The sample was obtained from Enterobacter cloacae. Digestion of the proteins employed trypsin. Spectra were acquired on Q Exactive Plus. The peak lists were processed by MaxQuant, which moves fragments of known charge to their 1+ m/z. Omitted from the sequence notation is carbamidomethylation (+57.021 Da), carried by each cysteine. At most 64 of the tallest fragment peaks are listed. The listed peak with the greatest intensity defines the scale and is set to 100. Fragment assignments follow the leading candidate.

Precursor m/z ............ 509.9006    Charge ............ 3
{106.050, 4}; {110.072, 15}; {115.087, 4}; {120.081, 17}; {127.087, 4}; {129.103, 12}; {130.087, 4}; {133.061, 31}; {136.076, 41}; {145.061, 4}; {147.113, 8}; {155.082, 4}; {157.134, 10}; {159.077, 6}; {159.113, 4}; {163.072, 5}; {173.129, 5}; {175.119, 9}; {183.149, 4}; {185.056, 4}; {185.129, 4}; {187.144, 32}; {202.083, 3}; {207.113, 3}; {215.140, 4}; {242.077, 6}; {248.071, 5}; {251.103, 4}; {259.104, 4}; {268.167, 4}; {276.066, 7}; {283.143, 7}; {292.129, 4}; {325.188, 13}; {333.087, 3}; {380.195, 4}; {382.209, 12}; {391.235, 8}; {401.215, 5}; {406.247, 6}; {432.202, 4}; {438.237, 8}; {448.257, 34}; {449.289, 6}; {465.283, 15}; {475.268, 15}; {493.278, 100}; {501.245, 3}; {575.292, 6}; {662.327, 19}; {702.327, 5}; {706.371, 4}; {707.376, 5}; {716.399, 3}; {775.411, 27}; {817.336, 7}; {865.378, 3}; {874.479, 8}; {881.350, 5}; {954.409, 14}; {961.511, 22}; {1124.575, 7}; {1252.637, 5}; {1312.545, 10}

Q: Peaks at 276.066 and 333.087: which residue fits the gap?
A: Peak-to-peak difference 57.021; matches glycine (G), residue mass 57.021.

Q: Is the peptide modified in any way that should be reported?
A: No modifications to list.

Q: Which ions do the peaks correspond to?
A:
147.11,y1+ +K
438.24,y3+ +YQ
575.29,y4+ +H
662.33,y5+ +S
775.41,y6+ +L
874.48,y7+ +V
961.51,y8+ +S
1124.58,y9+ +Y
1252.64,y11+ +GA
276.07,b2+ +DC
333.09,b3+ +G
129.10,y1-H2O+
130.09,y1-NH3+
248.07,a2+
292.13,internal-GAY
501.25,internal-LSHY
110.07,imm H
136.08,imm Y

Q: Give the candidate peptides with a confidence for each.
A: DCGAYSVLSHYQK
Certainty: almost certain

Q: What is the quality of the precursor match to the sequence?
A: The computed m/z is 509.9014; the error is therefore -1.6 ppm.

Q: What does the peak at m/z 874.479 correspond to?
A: Ion: y7+. m/z: 874.479. Corresponds to the last 7 residues (VLSHYQK), charge 1+.